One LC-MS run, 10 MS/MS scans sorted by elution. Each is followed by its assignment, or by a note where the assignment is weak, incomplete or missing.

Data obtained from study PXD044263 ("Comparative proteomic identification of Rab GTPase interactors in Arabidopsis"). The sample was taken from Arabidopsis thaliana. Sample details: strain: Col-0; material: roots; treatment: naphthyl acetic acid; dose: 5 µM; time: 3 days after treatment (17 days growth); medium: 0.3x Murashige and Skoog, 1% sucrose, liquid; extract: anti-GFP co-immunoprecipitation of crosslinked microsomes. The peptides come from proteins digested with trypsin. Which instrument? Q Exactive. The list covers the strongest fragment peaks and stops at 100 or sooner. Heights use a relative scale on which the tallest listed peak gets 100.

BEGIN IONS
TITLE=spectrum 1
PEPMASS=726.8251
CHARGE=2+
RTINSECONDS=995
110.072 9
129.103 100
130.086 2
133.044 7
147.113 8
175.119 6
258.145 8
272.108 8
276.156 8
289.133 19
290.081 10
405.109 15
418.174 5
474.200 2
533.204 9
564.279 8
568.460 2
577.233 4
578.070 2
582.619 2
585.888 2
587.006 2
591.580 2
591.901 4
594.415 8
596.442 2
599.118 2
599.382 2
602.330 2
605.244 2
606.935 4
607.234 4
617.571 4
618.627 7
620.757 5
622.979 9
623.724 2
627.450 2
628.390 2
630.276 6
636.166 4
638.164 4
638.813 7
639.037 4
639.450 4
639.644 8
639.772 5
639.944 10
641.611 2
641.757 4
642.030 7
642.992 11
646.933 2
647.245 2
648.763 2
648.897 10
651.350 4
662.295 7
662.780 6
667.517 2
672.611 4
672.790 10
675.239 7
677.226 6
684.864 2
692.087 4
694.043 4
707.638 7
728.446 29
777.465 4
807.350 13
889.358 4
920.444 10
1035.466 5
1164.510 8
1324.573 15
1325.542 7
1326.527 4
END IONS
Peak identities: 129.103 [y1-H2O]; 130.086 [y1-NH3]; 133.044 [immonium C(cam)]; 147.113 [y1]; 258.145 [y2-H2O]; 272.108 [b2-NH3]; 276.156 [y2]; 289.133 [b2]; 405.109 [C[Carbamidomethyl]ED internal]; 418.174 [b3]; 533.204 [b4]; 564.279 [y4]; 662.780 [y10(2+)]; 889.358 [b7]; 920.444 [y7]; 1035.466 [y8]; 1164.510 [y9]; 1324.573 [y10]
Peptide: KC[Carbamidomethyl]EDINEC[Carbamidomethyl]KEK
Posterior probability: 0.99
Lower-ranked matches: none close

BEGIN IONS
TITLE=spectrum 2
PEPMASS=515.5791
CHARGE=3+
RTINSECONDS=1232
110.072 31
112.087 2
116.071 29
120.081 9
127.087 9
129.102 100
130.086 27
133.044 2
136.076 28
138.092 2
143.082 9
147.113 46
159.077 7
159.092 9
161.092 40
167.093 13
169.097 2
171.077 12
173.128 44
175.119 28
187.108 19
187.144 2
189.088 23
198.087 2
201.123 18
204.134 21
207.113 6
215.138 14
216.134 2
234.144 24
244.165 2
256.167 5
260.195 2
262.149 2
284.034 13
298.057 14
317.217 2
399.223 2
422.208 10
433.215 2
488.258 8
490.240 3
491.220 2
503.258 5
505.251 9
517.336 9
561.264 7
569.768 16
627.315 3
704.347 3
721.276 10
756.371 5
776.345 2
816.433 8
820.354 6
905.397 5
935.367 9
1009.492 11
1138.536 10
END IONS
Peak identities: none
Peptide: unidentified

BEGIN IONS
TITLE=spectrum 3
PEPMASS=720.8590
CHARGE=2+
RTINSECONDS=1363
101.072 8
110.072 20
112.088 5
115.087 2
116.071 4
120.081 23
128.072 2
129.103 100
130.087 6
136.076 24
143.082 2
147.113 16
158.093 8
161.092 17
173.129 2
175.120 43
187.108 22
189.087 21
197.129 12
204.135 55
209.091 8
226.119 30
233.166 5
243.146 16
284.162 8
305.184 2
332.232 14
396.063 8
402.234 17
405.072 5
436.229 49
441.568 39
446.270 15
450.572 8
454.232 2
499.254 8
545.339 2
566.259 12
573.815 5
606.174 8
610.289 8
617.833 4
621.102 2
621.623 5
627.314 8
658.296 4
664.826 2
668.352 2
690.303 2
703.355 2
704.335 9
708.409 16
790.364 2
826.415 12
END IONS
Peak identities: none
Peptide: none found

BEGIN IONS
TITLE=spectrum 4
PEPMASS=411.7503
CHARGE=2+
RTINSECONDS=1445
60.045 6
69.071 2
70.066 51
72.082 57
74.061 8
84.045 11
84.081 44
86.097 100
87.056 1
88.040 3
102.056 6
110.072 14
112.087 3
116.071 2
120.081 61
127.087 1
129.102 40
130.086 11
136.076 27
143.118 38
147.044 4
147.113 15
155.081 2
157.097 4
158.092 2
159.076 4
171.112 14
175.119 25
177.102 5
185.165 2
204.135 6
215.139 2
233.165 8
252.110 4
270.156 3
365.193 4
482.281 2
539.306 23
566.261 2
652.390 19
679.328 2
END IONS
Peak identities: 72.082 [immonium V]; 86.097 [immonium L/I]; 110.072 [immonium H]; 112.087 [immonium R-NH3]; 143.118 [a2]; 158.092 [y1-NH3]; 171.112 [b2]; 175.119 [y1]; 252.110 [GGH internal]; 270.156 [y5(2+)]; 365.193 [LGGH internal]; 482.281 [y4]; 539.306 [y5]; 652.390 [y6]
Peptide: AVLGGHIR
Posterior probability: 0.60
Lower-ranked matches: none close

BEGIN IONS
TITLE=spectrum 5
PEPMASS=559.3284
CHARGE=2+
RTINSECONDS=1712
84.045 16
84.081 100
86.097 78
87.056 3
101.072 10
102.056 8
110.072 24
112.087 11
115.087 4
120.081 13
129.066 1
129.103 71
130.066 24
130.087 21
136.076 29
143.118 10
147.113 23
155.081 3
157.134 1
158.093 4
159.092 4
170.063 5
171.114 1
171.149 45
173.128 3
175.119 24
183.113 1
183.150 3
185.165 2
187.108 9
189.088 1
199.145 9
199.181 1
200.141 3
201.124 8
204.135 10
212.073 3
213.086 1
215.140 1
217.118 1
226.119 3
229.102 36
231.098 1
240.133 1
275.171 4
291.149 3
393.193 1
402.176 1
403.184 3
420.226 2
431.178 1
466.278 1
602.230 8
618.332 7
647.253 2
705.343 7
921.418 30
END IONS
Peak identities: none
Peptide: unassigned

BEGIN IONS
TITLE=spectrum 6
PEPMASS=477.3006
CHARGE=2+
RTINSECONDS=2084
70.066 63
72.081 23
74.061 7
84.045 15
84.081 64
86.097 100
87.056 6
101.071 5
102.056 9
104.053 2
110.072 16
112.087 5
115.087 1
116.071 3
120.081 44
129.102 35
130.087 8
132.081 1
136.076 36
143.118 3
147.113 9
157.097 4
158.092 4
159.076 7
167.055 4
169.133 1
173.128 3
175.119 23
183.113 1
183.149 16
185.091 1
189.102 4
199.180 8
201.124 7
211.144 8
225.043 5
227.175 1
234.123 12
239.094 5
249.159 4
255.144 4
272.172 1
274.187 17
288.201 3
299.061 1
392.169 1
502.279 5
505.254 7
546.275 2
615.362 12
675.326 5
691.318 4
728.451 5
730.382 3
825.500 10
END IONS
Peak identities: 70.066 [immonium P]; 72.081 [immonium V]; 84.081 [immonium K-NH3]; 86.097 [immonium L/I]; 104.053 [immonium M]; 112.087 [immonium R-NH3]; 158.092 [y1-NH3]; 175.119 [y1]; 255.144 [y2-NH3]; 272.172 [y2]; 502.279 [y4]; 615.362 [y5]; 728.451 [y6]; 825.500 [y7]
Peptide: KPIIVMPR
Posterior probability: 0.95
Lower-ranked matches: none close

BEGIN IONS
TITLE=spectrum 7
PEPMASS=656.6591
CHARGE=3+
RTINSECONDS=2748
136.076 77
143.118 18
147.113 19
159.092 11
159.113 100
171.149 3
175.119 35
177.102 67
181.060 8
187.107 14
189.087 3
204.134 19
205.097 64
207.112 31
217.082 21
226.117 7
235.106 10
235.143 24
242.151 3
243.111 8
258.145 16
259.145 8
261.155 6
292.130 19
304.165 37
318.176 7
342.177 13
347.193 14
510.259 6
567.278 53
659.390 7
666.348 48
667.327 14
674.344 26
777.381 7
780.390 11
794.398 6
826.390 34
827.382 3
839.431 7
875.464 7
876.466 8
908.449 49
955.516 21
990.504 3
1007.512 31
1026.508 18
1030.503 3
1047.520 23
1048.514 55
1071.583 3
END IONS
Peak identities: none
Peptide: no confident match
Several fragments fit a peptide of similar m/z: GFVVNQVGYAEK/2 at m/z 655.84, with 147.113 [y1]; 205.097 [b2]; 304.165 [b3]; 347.193 [y3]; 510.259 [y4]; 567.278 [y5]; 666.348 [y6]; 908.449 [y8]; 1007.512 [y9]

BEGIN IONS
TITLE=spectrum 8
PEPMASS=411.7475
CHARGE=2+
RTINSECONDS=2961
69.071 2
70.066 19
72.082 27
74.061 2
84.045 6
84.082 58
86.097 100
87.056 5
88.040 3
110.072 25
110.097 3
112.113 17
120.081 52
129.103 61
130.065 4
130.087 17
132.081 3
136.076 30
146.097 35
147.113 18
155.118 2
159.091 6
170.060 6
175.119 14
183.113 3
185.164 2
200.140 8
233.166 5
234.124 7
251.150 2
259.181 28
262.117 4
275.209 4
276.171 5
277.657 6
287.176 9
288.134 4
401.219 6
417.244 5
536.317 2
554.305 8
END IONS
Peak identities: none
Peptide: none found

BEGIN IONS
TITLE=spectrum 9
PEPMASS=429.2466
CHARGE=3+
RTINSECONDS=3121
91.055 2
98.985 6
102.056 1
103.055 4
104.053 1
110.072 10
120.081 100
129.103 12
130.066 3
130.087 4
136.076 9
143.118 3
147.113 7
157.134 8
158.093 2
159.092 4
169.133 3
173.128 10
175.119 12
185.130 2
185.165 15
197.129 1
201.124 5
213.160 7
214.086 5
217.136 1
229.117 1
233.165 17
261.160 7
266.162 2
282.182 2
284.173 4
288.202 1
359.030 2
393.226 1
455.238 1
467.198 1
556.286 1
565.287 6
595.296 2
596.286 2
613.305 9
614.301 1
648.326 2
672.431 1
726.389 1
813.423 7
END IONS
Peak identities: 110.072 [immonium H]; 120.081 [immonium F]; 129.103 [y1-H2O]; 130.087 [y1-NH3]; 147.113 [y1]; 173.128 [LS-CO internal]; 185.165 [LV-CO internal]; 201.124 [LS internal]; 213.160 [LV internal]; 233.165 [a2]; 261.160 [b2]; 266.162 [y2-H2O]; 284.173 [y2]; 455.238 [y4]; 556.286 [y5]; 595.296 [y6-H2O]; 596.286 [y6-NH3]; 613.305 [y6]; 726.389 [y7]; 813.423 [y8]
Peptide: FLVLSLGTGNHK
Posterior probability: 0.99
Lower-ranked matches: none close

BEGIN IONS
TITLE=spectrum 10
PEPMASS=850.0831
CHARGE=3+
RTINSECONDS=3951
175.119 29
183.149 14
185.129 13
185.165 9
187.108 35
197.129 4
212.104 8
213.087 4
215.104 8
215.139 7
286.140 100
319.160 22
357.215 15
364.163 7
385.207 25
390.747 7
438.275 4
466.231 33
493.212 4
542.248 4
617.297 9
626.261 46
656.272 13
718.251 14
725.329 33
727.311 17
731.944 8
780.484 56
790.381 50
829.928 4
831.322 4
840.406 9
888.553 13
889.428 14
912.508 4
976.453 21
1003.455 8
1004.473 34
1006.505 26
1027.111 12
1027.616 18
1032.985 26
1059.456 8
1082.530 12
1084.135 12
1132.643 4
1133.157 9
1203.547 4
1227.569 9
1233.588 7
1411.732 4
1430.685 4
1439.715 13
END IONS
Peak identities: 286.140 [b3]; 319.160 [y3]; 357.215 [a4]; 385.207 [b4]; 466.231 [y4]; 626.261 [y5]; 725.329 [y6]; 976.453 [y17(2+)]; 1006.505 [y9]; 1032.985 [y18(2+)]; 1082.530 [y19(2+)]
Peptide: GIDVVLNDESNRETPAIVC[Carbamidomethyl]FGDK
Posterior probability: 0.90
Lower-ranked matches: none close